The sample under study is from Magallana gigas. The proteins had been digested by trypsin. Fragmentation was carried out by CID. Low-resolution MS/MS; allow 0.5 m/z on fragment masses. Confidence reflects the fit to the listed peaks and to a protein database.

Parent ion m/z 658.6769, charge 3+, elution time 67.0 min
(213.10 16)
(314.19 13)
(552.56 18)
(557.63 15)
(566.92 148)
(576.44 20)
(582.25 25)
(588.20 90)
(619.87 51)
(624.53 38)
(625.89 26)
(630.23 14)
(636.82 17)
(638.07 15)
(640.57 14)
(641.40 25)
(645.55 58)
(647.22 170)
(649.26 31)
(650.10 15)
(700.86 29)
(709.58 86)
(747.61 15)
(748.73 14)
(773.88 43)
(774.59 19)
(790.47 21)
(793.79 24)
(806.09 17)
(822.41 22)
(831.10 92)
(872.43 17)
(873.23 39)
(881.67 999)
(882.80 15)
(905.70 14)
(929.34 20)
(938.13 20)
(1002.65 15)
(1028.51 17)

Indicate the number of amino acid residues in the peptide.
The peptide has 16 residues.

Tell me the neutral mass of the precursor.
The expression (m/z − 1.00728) × 3 evaluates to 1973.009 Da.

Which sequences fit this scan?
VITNEQWDQLEAMIRK (0.99)

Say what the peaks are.
588.20 y(14)^3; 625.89 y(15)^3; 645.55 y(10)^2; 709.58 y(11)^2; 773.88 y(12)^2; 831.10 y(13)^2; 881.67 y(14)^2